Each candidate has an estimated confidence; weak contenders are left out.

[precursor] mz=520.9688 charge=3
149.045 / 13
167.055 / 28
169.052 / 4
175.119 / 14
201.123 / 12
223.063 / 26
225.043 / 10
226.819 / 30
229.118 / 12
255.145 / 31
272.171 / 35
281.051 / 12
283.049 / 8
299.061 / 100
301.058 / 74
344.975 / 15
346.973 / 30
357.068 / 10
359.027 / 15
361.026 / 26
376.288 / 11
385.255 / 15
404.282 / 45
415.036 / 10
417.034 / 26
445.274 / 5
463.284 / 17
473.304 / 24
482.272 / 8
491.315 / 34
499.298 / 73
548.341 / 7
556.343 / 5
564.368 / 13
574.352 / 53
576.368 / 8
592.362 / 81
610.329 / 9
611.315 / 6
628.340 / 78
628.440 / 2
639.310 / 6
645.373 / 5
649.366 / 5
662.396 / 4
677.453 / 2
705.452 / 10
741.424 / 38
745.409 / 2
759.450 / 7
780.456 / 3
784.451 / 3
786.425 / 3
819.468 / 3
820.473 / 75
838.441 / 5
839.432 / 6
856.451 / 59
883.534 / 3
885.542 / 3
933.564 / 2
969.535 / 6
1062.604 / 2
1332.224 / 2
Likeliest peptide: (+304.21)-VSTLDLENLPR
Estimated confidence: 0.99
PTMs: a TMTpro tag on the N-terminus
Monoisotopic mass: 1559.8844 Da
Matched intensity: 59%
Assigned peaks:
y1: 175.119
int(LD-CO): 201.123
int(LD): 229.118
y2-NH3: 255.145
y2: 272.171
a1: 376.288
y3: 385.255
b1: 404.282
b2-H2O: 473.304
y4-NH3: 482.272
b2: 491.315
y4: 499.298
a3: 564.368
b3-H2O: 574.352
b3: 592.362
y5-H2O: 610.329
y5-NH3: 611.315
y5: 628.340
a4: 677.453
b4: 705.452
y6: 741.424
b5: 820.473
y7-H2O: 838.441
y7-NH3: 839.432
y7: 856.451
b6: 933.564
y8: 969.535
b7: 1062.604

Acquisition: Protein cleavage by trypsin. Analysis was carried out on Orbitrap Fusion Lumos.